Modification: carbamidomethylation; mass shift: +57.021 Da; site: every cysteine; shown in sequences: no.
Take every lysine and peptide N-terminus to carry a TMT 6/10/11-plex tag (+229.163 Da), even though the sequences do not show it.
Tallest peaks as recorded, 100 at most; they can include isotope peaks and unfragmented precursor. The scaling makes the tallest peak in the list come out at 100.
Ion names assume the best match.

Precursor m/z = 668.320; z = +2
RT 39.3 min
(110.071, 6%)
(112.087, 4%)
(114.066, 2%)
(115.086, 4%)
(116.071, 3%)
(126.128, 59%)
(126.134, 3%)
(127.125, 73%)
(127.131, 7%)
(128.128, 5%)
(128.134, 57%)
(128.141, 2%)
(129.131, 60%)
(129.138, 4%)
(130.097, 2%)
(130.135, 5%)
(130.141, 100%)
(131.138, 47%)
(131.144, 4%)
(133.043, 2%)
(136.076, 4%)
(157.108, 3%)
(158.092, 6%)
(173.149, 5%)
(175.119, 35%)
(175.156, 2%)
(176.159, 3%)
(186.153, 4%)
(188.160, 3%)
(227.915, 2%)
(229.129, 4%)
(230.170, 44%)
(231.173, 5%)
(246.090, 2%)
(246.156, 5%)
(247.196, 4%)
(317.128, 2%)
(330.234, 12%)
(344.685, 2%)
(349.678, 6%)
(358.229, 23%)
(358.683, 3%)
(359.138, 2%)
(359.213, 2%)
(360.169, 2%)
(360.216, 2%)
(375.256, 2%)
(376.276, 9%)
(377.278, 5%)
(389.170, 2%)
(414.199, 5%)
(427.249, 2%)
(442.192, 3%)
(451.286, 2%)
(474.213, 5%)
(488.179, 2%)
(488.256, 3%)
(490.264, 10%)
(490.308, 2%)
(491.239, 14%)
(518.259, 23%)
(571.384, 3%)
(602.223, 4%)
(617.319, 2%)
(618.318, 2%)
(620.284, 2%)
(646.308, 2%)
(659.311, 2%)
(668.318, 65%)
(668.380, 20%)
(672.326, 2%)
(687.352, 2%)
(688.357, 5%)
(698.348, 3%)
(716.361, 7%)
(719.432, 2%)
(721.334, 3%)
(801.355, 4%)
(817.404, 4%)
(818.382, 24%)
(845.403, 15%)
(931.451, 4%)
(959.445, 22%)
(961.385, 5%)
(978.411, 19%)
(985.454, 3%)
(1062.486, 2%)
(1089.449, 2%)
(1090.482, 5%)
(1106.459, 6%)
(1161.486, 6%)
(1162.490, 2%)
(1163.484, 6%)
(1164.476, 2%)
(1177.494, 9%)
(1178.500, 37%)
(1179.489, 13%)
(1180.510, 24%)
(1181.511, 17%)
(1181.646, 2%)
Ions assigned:
* 175.119 = y1 +R
* 246.156 = y2 +A
* 491.239 = y4 +NM
* 620.284 = y5 +E
* 721.334 = y6 +T
* 818.382 = y7 +P
* 978.411 = y8 +C
* 358.229 = b1 +Q
* 518.259 = b2 +C
* 716.361 = b4 +PT
* 845.403 = b5 +E
* 959.445 = b6 +N
* 1090.482 = b7 +M
* 157.108 = y1-H2O
* 158.092 = y1-NH3
* 229.129 = y2-NH3
* 360.169 = y3-NH3
* 474.213 = y4-NH3
* 801.355 = y7-NH3
* 961.385 = y8-NH3
* 698.348 = b4-H2O
* 330.234 = a1
* 490.264 = a2
* 817.404 = a5
* 931.451 = a6
* 1062.486 = a7
* 659.311 = prec-H2O^2
* 668.318 = prec^2
* 246.090 = int(NM)
* 317.128 = int(NMA)
* 359.138 = int(CPT)
* 442.192 = int(PTEN)
* 488.179 = int(CPTE)
* 112.087 = imm(R-NH3)
* 133.043 = imm(C(cam))
* 230.170 = tag ion
* 126.128 = tag reporter
* 126.134 = tag reporter
* 127.125 = tag reporter
* 127.131 = tag reporter
* 128.128 = tag reporter
* 128.134 = tag reporter
* 128.141 = tag reporter
* 129.131 = tag reporter
* 129.138 = tag reporter
* 130.135 = tag reporter
* 130.141 = tag reporter
* 131.138 = tag reporter
* 131.144 = tag reporter
* 231.173 = tag ion M+1
Proposed sequence: QCPTENMAR
Probability: 0.99
Modified residues: only the fixed ones
Formula: C50[13C]4H91N16[15N]O18S2
Theoretical neutral mass: 1334.6274 Da
Intensity explained: 76%
Bond coverage: 8 of 8
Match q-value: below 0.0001
Protein match: U4/U6 small nuclear ribonucleoprotein Prp3 (PRPF3, O43395)
Location: 650-658
Taxon: Homo sapiens
Precursor neutral mass: 1334.625 Da
Residues whose order the peaks leave open: none

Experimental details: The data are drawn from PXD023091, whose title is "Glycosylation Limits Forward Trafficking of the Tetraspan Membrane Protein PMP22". Sample organism: Homo sapiens. Recorded for this sample: strain: HEK293; material: cell lysate; treatment: anti-myc co-immunoprecipitation (PMP22 bait); extract: anti-myc immunoprecipitate; method: TMT 6-plex, MudPIT LC-MS/MS. The protein sample was treated with trypsin for digestion. Ions fragmented via HCD.